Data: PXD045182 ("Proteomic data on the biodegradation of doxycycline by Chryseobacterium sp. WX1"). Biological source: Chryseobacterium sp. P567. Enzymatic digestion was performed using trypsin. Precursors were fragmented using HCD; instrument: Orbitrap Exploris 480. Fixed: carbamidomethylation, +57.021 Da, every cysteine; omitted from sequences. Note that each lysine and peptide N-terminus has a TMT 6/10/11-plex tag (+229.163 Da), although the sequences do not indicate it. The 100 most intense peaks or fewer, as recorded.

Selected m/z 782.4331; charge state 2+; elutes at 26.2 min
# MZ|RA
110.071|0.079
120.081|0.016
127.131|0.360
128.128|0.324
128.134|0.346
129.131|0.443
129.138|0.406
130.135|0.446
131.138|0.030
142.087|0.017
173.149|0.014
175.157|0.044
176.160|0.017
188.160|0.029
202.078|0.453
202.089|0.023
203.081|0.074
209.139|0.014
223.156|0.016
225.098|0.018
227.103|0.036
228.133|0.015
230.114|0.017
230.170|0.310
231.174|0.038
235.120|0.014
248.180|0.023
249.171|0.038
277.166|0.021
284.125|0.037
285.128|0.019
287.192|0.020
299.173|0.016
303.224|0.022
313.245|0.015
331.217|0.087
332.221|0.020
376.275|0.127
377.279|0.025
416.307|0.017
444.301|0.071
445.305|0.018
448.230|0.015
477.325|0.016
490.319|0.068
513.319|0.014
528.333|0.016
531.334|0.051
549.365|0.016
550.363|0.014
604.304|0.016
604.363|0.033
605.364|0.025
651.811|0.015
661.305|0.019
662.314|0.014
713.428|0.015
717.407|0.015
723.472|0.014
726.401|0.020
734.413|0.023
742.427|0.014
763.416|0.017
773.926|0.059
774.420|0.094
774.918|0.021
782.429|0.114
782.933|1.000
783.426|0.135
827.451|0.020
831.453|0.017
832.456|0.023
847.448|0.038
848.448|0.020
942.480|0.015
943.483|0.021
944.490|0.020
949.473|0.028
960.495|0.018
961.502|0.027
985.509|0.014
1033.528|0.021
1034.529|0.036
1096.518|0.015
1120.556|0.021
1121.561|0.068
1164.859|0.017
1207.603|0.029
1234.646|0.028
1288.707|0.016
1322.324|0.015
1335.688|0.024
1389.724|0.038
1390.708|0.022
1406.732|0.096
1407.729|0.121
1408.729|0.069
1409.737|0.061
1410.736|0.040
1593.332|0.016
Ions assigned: y1 at 376.275; y2 at 490.319; y3 at 604.363; y5 at 847.448; y6 at 1033.528; y7 at 1120.556; b1 at 331.217; b2 at 444.301; b3 at 531.334; b4 at 717.407; b5 at 831.453; b6 at 960.495; b3-H2O at 513.319; b6-H2O at 942.480; b6-NH3 at 943.483; a1 at 303.224; a2 at 416.307; precursor-NH3 2+ at 773.926; precursor 2+ at 782.429; intact tag at 230.170; reporter ion at 127.131; reporter ion at 128.128; reporter ion at 128.134; reporter ion at 129.131; reporter ion at 129.138; reporter ion at 130.135; reporter ion at 131.138; intact tag isotope at 231.174; b1 isotope at 332.221; y1 isotope at 377.279; b2 isotope at 445.305; y3 isotope at 605.364; y5 isotope at 848.448; b6-NH3 isotope at 944.490
Match: TISWNENNK
Confidence: 0.99
PTMs: only the fixed ones; Error: +3.7 ppm; Share of listed intensity explained: 52%; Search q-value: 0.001; Precursor neutral mass: 1562.852 Da; Stretches of unproven order: none